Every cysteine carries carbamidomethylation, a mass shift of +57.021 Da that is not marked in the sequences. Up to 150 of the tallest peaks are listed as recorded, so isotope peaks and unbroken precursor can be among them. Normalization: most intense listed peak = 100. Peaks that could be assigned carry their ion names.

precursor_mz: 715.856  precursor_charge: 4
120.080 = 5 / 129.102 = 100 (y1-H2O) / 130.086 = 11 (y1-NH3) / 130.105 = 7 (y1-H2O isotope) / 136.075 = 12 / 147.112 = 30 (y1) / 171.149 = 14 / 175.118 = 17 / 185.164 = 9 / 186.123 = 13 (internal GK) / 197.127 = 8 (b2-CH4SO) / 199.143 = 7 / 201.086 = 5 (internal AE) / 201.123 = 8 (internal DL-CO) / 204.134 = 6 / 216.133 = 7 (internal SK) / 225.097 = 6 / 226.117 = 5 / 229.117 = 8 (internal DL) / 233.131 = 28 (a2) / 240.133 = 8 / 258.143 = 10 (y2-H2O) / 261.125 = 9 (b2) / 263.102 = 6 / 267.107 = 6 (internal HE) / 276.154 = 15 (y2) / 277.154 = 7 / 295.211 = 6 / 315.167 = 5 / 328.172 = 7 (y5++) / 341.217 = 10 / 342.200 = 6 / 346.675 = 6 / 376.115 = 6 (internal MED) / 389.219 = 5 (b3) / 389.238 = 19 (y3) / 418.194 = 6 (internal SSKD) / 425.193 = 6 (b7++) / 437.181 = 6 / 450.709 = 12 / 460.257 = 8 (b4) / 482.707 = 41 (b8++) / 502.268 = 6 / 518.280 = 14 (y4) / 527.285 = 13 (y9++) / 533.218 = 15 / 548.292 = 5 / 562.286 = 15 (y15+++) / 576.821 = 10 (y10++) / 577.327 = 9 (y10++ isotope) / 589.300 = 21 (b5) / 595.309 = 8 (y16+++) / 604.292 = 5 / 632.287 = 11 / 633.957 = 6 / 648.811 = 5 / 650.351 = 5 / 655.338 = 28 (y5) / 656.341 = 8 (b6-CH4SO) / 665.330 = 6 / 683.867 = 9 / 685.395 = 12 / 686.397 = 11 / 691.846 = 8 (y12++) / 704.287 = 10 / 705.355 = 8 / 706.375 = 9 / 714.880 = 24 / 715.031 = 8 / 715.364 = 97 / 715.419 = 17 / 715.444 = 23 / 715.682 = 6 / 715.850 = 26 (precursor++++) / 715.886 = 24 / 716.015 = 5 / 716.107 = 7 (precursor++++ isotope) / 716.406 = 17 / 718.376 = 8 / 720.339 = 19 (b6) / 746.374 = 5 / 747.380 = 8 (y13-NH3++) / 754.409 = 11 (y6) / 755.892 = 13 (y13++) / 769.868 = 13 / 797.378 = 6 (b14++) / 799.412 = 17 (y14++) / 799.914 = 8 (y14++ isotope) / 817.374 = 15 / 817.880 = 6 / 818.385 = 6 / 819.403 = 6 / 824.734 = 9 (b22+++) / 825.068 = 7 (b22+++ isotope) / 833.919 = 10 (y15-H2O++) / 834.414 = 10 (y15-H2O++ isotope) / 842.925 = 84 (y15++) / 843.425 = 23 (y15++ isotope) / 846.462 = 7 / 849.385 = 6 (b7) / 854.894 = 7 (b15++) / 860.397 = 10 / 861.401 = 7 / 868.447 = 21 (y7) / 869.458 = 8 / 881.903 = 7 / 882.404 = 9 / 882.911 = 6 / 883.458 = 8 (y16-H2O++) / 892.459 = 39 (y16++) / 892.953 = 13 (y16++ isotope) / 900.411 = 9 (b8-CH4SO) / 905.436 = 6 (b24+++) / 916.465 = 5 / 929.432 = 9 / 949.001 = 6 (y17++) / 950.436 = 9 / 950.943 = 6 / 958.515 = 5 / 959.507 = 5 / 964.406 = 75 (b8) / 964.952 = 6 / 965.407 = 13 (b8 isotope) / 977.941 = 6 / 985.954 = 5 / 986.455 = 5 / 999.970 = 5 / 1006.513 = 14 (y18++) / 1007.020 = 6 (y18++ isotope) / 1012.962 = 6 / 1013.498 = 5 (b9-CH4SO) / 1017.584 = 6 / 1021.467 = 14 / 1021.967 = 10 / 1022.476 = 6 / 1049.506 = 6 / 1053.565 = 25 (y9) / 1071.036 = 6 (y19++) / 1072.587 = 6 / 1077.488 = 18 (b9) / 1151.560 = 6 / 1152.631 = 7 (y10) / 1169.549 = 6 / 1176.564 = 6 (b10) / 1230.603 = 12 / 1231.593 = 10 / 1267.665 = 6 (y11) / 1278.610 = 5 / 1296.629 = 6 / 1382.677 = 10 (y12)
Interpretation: M(ox)LKAEMEDLVSSKDDVGKNVHELEK
ID confidence: 0.99
Competing matches: none found
PTMs: oxidation on M1
Elemental formula: C120H202N32O44S2
Calculated monoisotopic mass: 2859.3994 Da
Explained intensity: 58%
Bonds covered: 22 of 24
Taxon: Homo sapiens
Residues whose order the peaks leave open: M1-L2, G17-K18

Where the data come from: The sample was sourced from Homo sapiens. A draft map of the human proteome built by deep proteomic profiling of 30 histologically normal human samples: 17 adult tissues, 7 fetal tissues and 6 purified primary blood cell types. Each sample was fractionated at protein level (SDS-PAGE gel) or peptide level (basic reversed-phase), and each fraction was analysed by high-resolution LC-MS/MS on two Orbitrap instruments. Enzyme used for proteolysis: trypsin. Fragmentation mode: HCD.